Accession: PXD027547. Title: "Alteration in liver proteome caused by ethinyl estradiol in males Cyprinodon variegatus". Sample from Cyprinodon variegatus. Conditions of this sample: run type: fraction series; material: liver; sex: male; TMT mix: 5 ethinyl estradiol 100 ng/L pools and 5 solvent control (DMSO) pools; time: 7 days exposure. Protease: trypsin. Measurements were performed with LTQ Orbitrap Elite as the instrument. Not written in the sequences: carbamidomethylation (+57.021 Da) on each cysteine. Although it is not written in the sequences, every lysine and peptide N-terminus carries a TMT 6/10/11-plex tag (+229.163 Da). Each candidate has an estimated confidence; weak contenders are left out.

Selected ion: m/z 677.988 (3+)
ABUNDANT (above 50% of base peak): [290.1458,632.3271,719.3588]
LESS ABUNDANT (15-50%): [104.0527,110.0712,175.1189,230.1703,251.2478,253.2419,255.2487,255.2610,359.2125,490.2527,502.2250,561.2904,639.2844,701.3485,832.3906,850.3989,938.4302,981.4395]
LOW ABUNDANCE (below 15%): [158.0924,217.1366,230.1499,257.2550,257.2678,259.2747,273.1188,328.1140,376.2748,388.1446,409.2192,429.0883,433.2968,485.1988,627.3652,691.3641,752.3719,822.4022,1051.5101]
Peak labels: y1 = 175.12; y2 = 290.15; y4 = 502.23; y5 = 639.28; y6 = 752.37; y8 = 938.43; y9 = 1051.51; b1 = 359.21; b2 = 490.25; b3 = 561.29; b4 = 632.33; b5 = 719.36; b6 = 850.40; b7 = 981.44; y1-NH3 = 158.09; y2-NH3 = 273.12; y3-NH3 = 388.14; y4-NH3 = 485.20; b5-H2O = 701.35; b6-H2O = 832.39; a5 = 691.36; a6 = 822.40; int PDD = 328.11; imm(M) = 104.05; imm(H) = 110.07; whole tag = 230.17
Leading candidate: EMAASMMIGELHPDDR (0.99)
Monoisotopic mass: 2030.9427 Da; Intensity explained: 81%; Bonds covered: 13 of 15; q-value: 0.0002; Precursor neutral mass: 2030.942 Da; Order not fixed by the main ion series: G9-E10, P13-D14